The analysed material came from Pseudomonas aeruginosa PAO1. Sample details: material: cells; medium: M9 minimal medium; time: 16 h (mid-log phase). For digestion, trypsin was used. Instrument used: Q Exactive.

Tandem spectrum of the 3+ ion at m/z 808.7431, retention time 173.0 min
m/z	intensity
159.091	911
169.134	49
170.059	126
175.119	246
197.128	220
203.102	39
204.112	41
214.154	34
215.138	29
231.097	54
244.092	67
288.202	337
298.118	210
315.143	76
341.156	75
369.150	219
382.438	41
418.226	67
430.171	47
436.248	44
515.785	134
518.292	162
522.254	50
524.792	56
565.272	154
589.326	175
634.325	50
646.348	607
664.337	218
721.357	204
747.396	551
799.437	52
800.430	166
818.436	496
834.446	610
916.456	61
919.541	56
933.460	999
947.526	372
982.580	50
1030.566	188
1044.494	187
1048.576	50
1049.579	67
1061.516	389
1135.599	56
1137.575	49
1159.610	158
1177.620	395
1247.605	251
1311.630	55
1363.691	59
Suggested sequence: SSGHPVVGLITEWQDATGATEIR
Certainty: 0.99
Molecular formula: C105H166N30O36
Monoisotopic mass: 2423.2081 Da
Cleavages seen: 17 of 22
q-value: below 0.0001
Taxon: Pseudomonas aeruginosa
Measured neutral mass: 2423.207 Da
Annotation: [(159.091, "imm(W)"), (169.134, "int PV-CO"), (175.119, "y_1"), (197.128, "int PV"), (203.102, "int TE-CO"), (215.138, "int IT"), (231.097, "int TE"), (244.092, "int QD"), (288.202, "y_2"), (315.143, "int WQ"), (341.156, "a_4"), (369.150, "b_4"), (430.171, "int WQD"), (515.785, "b_11-H2O 2+"), (518.292, "y_4"), (522.254, "y_10-H2O 2+"), (524.792, "b_11 2+"), (565.272, "b_6"), (589.326, "y_5"), (646.348, "y_6"), (664.337, "b_7"), (721.357, "b_8"), (747.396, "y_7"), (800.430, "y_8-H2O"), (818.436, "y_8"), (834.446, "b_9"), (933.460, "y_9"), (947.526, "b_10"), (1030.566, "b_11-H2O"), (1044.494, "y_10-NH3"), (1048.576, "b_11"), (1061.516, "y_10"), (1159.610, "b_12-H2O"), (1177.620, "b_12"), (1247.605, "y_11"), (1363.691, "b_13")]